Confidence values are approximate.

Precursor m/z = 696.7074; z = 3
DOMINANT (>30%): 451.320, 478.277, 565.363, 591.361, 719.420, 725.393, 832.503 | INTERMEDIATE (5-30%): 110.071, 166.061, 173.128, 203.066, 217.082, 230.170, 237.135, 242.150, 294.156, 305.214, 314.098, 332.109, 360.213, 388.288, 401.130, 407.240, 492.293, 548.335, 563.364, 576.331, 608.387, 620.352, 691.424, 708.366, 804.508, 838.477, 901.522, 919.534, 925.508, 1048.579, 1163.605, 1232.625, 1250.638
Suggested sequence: VHGLALQISEDSLC[Carbamidomethyl]NK[TMTpro] [0.99]
Molecular formula: C83[13C]7H151N23[15N]2O29S
Mass error: -0.1 ppm
Explained intensity: 90%
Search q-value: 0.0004
Neutral mass: 2087.100 Da
Identified fragments: 451.320: y1, 565.363: y2, 725.393: y3, 838.477: y4, 925.508: y5, 237.135: b2, 294.156: b3, 407.240: b4, 478.277: b5, 591.361: b6, 719.420: b7, 360.213: b7++, 832.503: b8, 919.534: b9, 1048.579: b10, 1163.605: b11, 1250.638: b12, 548.335: y2-NH3, 708.366: y3-NH3, 901.522: b9-H2O, 1232.625: b12-H2O, 563.364: a6, 691.424: a7, 804.508: a8, 203.066: int(DS), 217.082: int(SE), 242.150: int(LQ), 314.098: int(SED-H2O), 332.109: int(SED), 110.071: Imm-H, 305.214: cleaved tag

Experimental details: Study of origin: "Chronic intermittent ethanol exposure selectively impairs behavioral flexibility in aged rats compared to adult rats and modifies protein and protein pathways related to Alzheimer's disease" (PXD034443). Sample from Rattus norvegicus. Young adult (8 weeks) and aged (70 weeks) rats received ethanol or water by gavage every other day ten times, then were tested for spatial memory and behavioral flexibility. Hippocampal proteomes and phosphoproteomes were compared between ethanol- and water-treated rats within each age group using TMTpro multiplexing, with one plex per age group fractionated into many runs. Recorded for this sample: material: hippocampus; time: young adult (8 weeks old at start); tmt mix: ethanol gavage and water gavage rats; fraction: 21. The peptides result from digestion with trypsin. Which instrument? Q Exactive HF.